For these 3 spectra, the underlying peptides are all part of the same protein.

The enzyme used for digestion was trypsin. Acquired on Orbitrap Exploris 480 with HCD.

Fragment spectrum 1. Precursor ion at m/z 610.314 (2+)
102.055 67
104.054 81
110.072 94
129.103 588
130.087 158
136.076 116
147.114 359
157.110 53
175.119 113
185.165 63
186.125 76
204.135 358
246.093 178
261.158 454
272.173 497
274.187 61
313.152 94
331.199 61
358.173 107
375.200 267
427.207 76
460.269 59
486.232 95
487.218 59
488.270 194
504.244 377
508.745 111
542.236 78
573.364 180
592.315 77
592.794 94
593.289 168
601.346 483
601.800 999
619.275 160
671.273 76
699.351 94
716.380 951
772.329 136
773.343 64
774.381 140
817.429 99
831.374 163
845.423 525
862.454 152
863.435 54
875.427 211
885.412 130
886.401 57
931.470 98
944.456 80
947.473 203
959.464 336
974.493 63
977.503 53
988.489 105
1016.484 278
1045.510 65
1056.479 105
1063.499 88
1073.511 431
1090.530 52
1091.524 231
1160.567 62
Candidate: RMSLIDENGGK (near certain)
Fragment assignments: E immonium = 102.055, M immonium = 104.054, y1-H2O = 129.103, y1-NH3 = 130.087, y1 = 147.114, y2-H2O = 186.125, y2 = 204.135, y3 = 261.158, y4-NH3 = 358.173, y4 = 375.200, a4 = 460.269, y5-H2O = 486.232, y5-NH3 = 487.218, b4 = 488.270, y5 = 504.244, b9++ = 508.745, b5 = 601.346, precursor-NH3++ = 601.800, y6 = 619.275, b6-NH3 = 699.351, b6 = 716.380, a7 = 817.429, b7 = 845.423, a8 = 931.470, b8 = 959.464, a9 = 988.489, b9 = 1016.484, y10-H2O = 1045.510, b10-NH3 = 1056.479, y10 = 1063.499, b10 = 1073.511

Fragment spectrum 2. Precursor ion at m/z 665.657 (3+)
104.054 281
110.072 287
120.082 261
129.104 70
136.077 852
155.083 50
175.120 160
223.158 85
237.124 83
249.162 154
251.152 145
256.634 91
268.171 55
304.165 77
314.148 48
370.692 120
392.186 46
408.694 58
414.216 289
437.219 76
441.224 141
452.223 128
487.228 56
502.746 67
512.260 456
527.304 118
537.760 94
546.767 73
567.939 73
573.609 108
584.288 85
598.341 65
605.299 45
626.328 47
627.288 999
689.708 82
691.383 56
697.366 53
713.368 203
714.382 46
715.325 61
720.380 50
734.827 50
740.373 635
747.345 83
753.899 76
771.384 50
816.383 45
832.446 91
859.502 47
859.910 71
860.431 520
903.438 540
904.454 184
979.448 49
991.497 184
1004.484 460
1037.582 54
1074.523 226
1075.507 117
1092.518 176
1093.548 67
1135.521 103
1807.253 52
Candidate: YLHLADFMTYLDAHER (near certain)
Fragment assignments: M immonium = 104.054, H immonium = 110.072, F immonium = 120.082, Y immonium = 136.077, y1 = 175.120, int(LH-CO) = 223.158, a2 = 249.162, int(LH) = 251.152, y4++ = 256.634, y2 = 304.165, y5++ = 314.148, y6++ = 370.692, int(YLD) = 392.186, b3 = 414.216, int(HLAD) = 437.219, y3 = 441.224, y7++ = 452.223, y8++ = 502.746, y4 = 512.260, b4 = 527.304, b9-H2O++ = 537.760, b9++ = 546.767, y14+++ = 573.609, b5 = 598.341, y5 = 627.288, b6 = 713.368, y12++ = 734.827, y6 = 740.373, a7 = 832.446, y14++ = 859.910, b7 = 860.431, y7 = 903.438, y8 = 1004.484, b9-H2O = 1074.523, b9 = 1092.518, y9 = 1135.521

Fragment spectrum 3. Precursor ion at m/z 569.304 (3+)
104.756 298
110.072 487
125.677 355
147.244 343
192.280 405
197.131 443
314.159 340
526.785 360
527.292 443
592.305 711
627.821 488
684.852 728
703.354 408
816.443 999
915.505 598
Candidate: (pyro)-QLLNAMHVIHDYLR (near certain)
Fragment assignments: H immonium = 110.072, a2 = 197.131, y8++ = 526.785, y9++ = 592.305, y10++ = 627.821, y11++ = 684.852, y5 = 703.354, y6 = 816.443, y7 = 915.505

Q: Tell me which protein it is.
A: Alpha-1,4 glucan phosphorylase (C3Y92_18205, A0A4P6HP61, Solidesulfovibrio carbinolicus).

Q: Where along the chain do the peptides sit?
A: RMSLIDENGGK (413-423), QLLNAMHVIHDYLR (562-575), YLHLADFMTYLDAHER (759-774).

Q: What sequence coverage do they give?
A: They account for 41 of the protein's 827 residues (5%).